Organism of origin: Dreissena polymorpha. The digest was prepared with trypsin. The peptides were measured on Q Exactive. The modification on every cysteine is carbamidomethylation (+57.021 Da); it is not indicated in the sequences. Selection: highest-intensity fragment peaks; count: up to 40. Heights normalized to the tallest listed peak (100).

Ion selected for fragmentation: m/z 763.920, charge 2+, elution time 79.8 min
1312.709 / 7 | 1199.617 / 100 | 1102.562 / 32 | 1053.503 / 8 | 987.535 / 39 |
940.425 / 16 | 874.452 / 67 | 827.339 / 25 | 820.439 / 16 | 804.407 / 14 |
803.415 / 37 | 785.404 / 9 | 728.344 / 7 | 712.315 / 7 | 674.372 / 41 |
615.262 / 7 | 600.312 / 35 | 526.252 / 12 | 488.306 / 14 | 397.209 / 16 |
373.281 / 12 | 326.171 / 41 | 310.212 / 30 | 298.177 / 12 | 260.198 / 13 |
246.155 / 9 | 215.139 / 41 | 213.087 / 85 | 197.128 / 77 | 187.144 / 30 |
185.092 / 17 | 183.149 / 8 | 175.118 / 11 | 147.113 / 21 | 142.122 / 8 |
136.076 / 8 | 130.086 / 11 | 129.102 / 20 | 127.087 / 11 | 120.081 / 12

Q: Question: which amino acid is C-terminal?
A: K (lysine).

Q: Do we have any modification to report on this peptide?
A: The answer is no.

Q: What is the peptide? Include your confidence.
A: LTLPDIAEGEDLLK - near certain

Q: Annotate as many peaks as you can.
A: [(147.113, "y1 +K"), (260.198, "y2 +L"), (373.281, "y3 +L"), (488.306, "y4 +D"), (674.372, "y6 +GE"), (803.415, "y7 +E"), (874.452, "y8 +A"), (987.535, "y9 +I"), (1102.562, "y10 +D"), (1199.617, "y11 +P"), (600.312, "y11 2+"), (1312.709, "y12 +L"), (215.139, "b2 +LT"), (129.102, "y1-H2O"), (130.086, "y1-NH3"), (785.404, "y7-H2O"), (197.128, "b2-H2O"), (310.212, "b3-H2O"), (187.144, "a2"), (185.092, "int. PD-CO"), (213.087, "int. PD"), (326.171, "int. LPD"), (397.209, "int. PDIA"), (526.252, "int. PDIAE")]

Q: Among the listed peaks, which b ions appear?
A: b2.

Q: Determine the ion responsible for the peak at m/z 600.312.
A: The ion y11 2+ accounts for m/z 600.312: the last 11 residues (PDIAEGEDLLK), charge 2+.